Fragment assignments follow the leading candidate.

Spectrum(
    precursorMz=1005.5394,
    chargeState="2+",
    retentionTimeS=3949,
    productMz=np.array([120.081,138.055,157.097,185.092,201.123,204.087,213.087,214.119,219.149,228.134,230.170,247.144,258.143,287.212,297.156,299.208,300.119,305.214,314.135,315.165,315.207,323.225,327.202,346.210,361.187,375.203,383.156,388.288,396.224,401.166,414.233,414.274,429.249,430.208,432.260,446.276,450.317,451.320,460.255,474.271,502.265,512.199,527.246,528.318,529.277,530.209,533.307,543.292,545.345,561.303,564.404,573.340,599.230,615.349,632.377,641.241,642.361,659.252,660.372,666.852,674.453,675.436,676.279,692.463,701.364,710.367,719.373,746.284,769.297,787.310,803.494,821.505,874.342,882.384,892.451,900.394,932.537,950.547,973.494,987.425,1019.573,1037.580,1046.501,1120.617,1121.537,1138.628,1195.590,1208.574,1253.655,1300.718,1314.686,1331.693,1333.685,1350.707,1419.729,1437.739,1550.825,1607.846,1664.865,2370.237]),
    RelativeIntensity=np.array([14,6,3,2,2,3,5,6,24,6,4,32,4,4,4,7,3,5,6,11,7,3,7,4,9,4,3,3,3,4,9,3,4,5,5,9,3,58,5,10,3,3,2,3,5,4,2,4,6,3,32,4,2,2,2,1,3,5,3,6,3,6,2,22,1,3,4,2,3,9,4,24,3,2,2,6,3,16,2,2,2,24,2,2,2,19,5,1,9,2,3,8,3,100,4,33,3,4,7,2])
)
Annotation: 451.32 -> y1 +K[TMTpro] | 564.40 -> y2 +I | 692.46 -> y3 +Q | 821.51 -> y4 +E | 950.55 -> y5 +E | 1037.58 -> y6 +S | 1138.63 -> y7 +T | 1253.66 -> y8 +D | 1350.71 -> y9 +P | 1437.74 -> y10 +S | 719.37 -> y10++ | 1550.83 -> y11 +L | 1607.85 -> y12 +G | 1664.87 -> y13 +G | 247.14 -> b2 +VF | 346.21 -> b3 +V | 460.26 -> b5 +GG | 573.34 -> b6 +L | 660.37 -> b7 +S | 973.49 -> b10 +PDT | 674.45 -> y3-H2O | 675.44 -> y3-NH3 | 803.49 -> y4-H2O | 932.54 -> y5-H2O | 1019.57 -> y6-H2O | 1120.62 -> y7-H2O | 1333.69 -> y9-NH3 | 666.85 -> y9-H2O++ | 1419.73 -> y10-H2O | 710.37 -> y10-H2O++ | 642.36 -> b7-H2O | 219.15 -> a2 | 432.26 -> a5 | 545.35 -> a6 | 632.38 -> a7 | 157.10 -> internal-VG | 185.09 -> internal-SP | 201.12 -> internal-LS | 213.09 -> internal-PD | 214.12 -> internal-VGG | 228.13 -> internal-GGL | 258.14 -> internal-GLS | 300.12 -> internal-SPD | 314.14 -> internal-PDT | 315.17 -> internal-GGLS | 327.20 -> internal-VGGL | 361.19 -> internal-FVGG | 401.17 -> internal-SPDT | 530.21 -> internal-PDTSE | 659.25 -> internal-PDTSEE | 120.08 -> immonium F | 305.21 -> whole tag
Peptide: VFVGGLSPDTSEEQIK[TMTpro], secure
PTMs: a TMTpro tag on K16; Calculated monoisotopic mass: 2009.0642 Da; Precursor mass error: +0.0 ppm; Explained intensity: 76%; Bond coverage: 14 of 15; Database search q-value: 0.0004; Observed mass: 2009.064 Da; Stretches of unproven order: V1-F2

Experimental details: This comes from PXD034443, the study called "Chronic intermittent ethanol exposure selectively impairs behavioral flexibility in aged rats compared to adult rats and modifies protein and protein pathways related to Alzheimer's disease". Taxon: Rattus norvegicus. Sample details: material: hippocampus; time: young adult (8 weeks old at start); tmt mix: ethanol gavage and water gavage rats; fraction: 18. Digestion protease: trypsin. Recorded on Q Exactive HF.